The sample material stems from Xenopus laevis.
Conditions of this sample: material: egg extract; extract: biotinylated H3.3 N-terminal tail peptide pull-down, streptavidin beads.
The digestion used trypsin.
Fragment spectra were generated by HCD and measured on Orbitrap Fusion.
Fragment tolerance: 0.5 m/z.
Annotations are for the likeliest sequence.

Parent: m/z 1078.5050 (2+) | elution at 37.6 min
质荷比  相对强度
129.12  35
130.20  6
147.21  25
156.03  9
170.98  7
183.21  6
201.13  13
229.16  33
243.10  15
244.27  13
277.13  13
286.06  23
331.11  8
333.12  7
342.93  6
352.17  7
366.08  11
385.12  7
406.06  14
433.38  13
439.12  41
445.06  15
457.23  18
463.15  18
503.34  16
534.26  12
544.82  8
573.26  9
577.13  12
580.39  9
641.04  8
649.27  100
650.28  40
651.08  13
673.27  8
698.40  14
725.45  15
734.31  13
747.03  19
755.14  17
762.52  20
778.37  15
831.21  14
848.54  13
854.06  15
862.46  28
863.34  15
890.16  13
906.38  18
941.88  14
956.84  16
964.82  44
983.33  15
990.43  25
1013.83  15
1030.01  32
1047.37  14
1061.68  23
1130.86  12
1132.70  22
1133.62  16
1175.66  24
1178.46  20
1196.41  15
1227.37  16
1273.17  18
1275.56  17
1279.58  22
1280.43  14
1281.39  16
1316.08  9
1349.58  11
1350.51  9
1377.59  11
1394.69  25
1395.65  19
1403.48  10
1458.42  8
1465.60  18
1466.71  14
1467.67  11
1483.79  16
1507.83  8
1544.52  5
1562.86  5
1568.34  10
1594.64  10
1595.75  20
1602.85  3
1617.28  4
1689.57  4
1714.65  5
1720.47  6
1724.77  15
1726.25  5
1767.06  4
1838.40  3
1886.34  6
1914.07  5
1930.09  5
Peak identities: 147.21 = y1 +K; 439.12 = y3 +YE; 649.27 = y5 +PL; 848.54 = y7 +AK; 1178.46 = y10 +SNE; 1279.58 = y11 +T; 1394.69 = y12 +D; 1465.60 = y13 +A; 1594.64 = y14 +E; 862.46 = y15++ +E; 964.82 = y17++ +GF; 229.16 = b2 +VE; 286.06 = b3 +G; 433.38 = b4 +F; 129.12 = y1-H2O; 1377.59 = y12-NH3; 673.27 = b6-H2O; 1047.37 = b10-H2O; 201.13 = a2; 734.31 = a7; 534.26 = a5 or y4-H2O; 650.28 = y5 13C; 1280.43 = y11 13C; 1395.65 = y12 13C; 1466.71 = y13 13C
Candidate peptides:
1. VEGFEEADTSNEAKPLYEK [99%]
Intensity explained: 40% | Bond coverage: 12 of 18